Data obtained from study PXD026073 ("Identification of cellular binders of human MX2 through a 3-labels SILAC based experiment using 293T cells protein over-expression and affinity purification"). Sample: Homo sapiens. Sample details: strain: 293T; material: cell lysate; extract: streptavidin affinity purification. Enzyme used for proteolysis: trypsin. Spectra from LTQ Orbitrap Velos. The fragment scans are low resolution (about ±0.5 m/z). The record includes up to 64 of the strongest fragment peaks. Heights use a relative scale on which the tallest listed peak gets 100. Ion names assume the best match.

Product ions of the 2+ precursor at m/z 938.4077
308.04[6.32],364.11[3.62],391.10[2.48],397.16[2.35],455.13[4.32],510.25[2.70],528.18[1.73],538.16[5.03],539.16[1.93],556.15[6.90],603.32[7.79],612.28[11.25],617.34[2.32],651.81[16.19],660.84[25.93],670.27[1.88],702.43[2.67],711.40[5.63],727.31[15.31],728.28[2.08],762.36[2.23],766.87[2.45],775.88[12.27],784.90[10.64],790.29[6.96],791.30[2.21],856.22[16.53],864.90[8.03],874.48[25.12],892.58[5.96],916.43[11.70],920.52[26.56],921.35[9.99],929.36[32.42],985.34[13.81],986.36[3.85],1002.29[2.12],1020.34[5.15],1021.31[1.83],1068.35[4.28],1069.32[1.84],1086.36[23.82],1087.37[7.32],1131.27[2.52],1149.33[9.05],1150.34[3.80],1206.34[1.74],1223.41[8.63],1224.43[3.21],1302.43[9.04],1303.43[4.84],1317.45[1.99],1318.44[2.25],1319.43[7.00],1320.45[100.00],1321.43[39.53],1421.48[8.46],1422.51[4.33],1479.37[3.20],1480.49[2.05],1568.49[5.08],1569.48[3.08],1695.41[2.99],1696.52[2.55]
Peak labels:
397.16,y3 +SER[Label:13C(6)]
510.25,y4 +L
670.27,y5 +C[Carbamidomethyl]
727.31,y6 +G
856.22,y7 +E
985.34,y8 +E
1086.36,y9 +T
1223.41,y10 +H
612.28,y10(2+)
1320.45,y11 +P
660.84,y11(2+)
1421.48,y12 +T
711.40,y12(2+)
1568.49,y13 +F
784.90,y13(2+)
864.90,y14(2+) +C[Carbamidomethyl]
308.04,b2 +FC[Carbamidomethyl]
455.13,b3 +F
556.15,b4 +T
790.29,b6 +PH
1020.34,b8 +TE
1149.33,b9 +E
1206.34,b10 +G
1479.37,b12 +C[Carbamidomethyl]L
1695.41,b14 +SE
1068.35,y9-H2O
1302.43,y11-H2O
651.81,y11-H2O(2+)
775.88,y13-H2O(2+)
538.16,b4-H2O
1002.29,b8-H2O
1131.27,b9-H2O
528.18,a4
762.36,a6
929.36,precursor-H2O(2+)
539.16,b4-H2O isotope
728.28,y6 isotope
791.30,b6 isotope
986.36,y8 isotope
1021.31,b8 isotope
1087.37,y9 isotope
1150.34,b9 isotope
1224.43,y10 isotope
1321.43,y11 isotope
1422.51,y12 isotope
1480.49,b12 isotope
1569.48,y13 isotope
1696.52,b14 isotope
Peptide: FC[Carbamidomethyl]FTPHTEEGC[Carbamidomethyl]LSER[Label:13C(6)], probability 99%
Modified residues: carbamidomethylation on C2, carbamidomethylation on C11 and a heavy SILAC label on R15; Molecular formula: C73[13C]6H116N22O27S2; Calculated monoisotopic mass: 1874.8023 Da; Share of listed intensity explained: 80%; Cleavages seen: 13 of 14; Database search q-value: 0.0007; Organism: Homo sapiens; Precursor neutral mass: 1874.801 Da; Order not shown by the fragments: S13-E14